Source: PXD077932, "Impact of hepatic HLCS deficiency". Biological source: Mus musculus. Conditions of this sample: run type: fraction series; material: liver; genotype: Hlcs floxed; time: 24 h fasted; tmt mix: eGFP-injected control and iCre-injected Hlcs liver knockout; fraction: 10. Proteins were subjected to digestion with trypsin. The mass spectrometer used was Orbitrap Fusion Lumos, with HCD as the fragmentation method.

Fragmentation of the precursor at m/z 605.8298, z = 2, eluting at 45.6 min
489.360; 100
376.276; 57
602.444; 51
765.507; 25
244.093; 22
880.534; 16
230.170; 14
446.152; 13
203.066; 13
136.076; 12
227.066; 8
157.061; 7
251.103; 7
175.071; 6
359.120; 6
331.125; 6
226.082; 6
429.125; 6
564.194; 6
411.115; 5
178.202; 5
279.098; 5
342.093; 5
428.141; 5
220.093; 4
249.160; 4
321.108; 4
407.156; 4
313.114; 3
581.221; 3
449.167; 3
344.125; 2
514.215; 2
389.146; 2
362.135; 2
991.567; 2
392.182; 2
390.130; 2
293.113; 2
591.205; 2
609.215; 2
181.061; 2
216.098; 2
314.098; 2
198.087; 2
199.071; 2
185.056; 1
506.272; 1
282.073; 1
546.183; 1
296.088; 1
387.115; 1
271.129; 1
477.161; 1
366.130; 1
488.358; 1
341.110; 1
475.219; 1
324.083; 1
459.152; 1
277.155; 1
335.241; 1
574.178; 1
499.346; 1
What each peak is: {"y1 +K[TMT6plex]": 376.276, "y2 +L": 489.360, "y3 +I": 602.444, "y4 +Y": 765.507, "y5 +D": 880.534, "b2 +SD": 203.066, "b3 +Q": 331.125, "b4 +D": 446.152, "b5 +Y": 609.215, "y6-NH3": 991.567, "b2-H2O": 185.056, "b3-H2O": 313.114, "b3-NH3": 314.098, "b4-H2O": 428.141, "b4-NH3": 429.125, "b5-H2O": 591.205, "a2": 175.071, "a5": 581.221, "int. DQ-CO": 216.098, "int. DQ": 244.093, "int. YI-CO": 249.160, "int. DY-CO": 251.103, "int. YI": 277.155, "int. DY": 279.098, "int. DQD": 359.120, "int. DYI": 392.182, "int. QDY": 407.156, "Imm-Y": 136.076, "tag ion": 230.170}
Proposed peptide: SDQDYILK[TMT6plex], probability 99%
PTMs: a TMT 6/10/11-plex tag on K8
Calculated monoisotopic mass: 1209.6444 Da
Precursor error: +0.5 ppm
Bonds covered: 6 of 7
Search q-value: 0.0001
Protein: Proliferation-associated protein 2G4 (Pa2g4, P50580)
Residues: 94-101
Species: Mus musculus
Precursor neutral mass: 1209.645 Da
Order not fixed by the main ion series: S1-D2